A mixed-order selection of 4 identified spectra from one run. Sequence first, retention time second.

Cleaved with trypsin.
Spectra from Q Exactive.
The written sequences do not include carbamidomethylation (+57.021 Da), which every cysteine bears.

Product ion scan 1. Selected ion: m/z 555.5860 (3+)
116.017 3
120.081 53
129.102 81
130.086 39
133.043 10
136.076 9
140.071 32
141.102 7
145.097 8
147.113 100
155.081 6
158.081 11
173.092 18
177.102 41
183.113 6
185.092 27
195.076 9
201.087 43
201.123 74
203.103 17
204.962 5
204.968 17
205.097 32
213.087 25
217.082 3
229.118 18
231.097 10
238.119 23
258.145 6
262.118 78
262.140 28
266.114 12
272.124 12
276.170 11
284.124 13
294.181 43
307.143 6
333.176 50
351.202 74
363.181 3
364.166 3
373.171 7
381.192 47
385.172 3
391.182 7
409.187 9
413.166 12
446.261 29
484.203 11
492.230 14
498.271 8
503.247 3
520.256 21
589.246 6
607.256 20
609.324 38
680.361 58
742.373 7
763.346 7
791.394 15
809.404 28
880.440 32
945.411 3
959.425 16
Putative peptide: DLIRDECGVDTQ[Deamidated]DK - 99%
Fragment ions: 147.113 y1 | 262.140 y2 | 391.182 y3 | 492.230 y4 | 607.256 y5 | 763.346 y7 | 229.118 b2 | 742.373 b6 | 959.425 b8 | 129.102 y1-H2O | 130.086 y1-NH3 | 373.171 y3-H2O | 589.246 y5-H2O | 201.123 a2 | 272.124 int GVD | 133.043 imm. C(cam)
Elution time: 43.7 minutes

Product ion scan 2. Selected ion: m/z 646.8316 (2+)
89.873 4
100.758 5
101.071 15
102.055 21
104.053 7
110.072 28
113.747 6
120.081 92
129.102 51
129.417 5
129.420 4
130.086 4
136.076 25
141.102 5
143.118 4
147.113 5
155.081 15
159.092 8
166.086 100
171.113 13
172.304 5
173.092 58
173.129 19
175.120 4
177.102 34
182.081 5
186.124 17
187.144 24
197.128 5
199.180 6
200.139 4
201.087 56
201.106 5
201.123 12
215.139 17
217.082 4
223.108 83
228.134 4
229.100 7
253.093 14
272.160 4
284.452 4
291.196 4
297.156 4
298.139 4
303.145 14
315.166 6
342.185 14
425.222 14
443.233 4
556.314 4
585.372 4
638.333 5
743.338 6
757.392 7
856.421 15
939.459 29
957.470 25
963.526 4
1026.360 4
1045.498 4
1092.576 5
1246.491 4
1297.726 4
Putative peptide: AEEGKPMLTIGF - 99%
Fragment ions: 166.086 y1 | 223.108 y2 | 963.526 y9 | 1092.576 y10 | 201.087 b2 | 743.338 b7 | 856.421 b8 | 957.470 b9 | 298.139 b6-NH3++ | 939.459 b9-H2O | 173.092 a2 | 143.118 int IG-CO | 171.113 int IG | 186.124 int GK | 187.144 int LT-CO | 197.128 int LT-H2O | 201.106 int PM-CO | 215.139 int LT | 229.100 int PM | 272.160 int TIG | 297.156 int EGK-H2O | 315.166 int EGK | 342.185 int PML | 443.233 int PMLT | 556.314 int PMLTI | 102.055 imm. E | 104.053 imm. M | 120.081 imm. F
Elution time: 78.8 minutes

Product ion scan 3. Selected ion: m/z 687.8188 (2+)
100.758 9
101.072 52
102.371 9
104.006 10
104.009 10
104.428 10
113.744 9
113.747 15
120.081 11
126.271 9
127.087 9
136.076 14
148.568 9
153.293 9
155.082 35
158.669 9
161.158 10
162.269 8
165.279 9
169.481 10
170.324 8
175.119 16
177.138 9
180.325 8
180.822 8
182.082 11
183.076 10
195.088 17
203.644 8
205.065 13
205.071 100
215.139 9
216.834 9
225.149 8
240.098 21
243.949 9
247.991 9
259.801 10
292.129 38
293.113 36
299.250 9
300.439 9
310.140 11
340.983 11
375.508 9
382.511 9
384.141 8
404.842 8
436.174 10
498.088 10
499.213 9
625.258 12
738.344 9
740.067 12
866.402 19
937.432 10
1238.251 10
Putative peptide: GHLDDSLQAQQY - 99%
Fragment ions: 182.082 y1 | 310.140 y2 | 195.088 b2 | 625.258 b6 | 738.344 b7 | 866.402 b8 | 937.432 b9 | 292.129 y2-H2O | 293.113 y2-NH3 | 101.072 imm. Q | 136.076 imm. Y
Elution time: 49.0 minutes

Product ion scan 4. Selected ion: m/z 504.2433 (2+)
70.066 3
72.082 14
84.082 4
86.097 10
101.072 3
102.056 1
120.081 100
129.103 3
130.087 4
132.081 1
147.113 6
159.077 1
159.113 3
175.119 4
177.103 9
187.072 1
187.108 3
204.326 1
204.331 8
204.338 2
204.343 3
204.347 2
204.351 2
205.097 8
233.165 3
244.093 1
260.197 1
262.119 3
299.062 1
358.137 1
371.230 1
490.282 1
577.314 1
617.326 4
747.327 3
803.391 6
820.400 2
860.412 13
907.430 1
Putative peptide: FGGENDQLK - 99%
Fragment ions: 147.113 y1 | 260.197 y2 | 617.326 y5 | 803.391 y7 | 860.412 y8 | 205.097 b2 | 262.119 b3 | 129.103 y1-H2O | 130.087 y1-NH3 | 371.230 y3-NH3 | 177.103 a2 | 159.077 int GE-CO | 187.072 int GE | 244.093 int EN | 358.137 int NDQ | 84.082 imm. K-NH3 | 86.097 imm. L/I | 101.072 imm. Q | 102.056 imm. E | 120.081 imm. F
Elution time: 34.0 minutes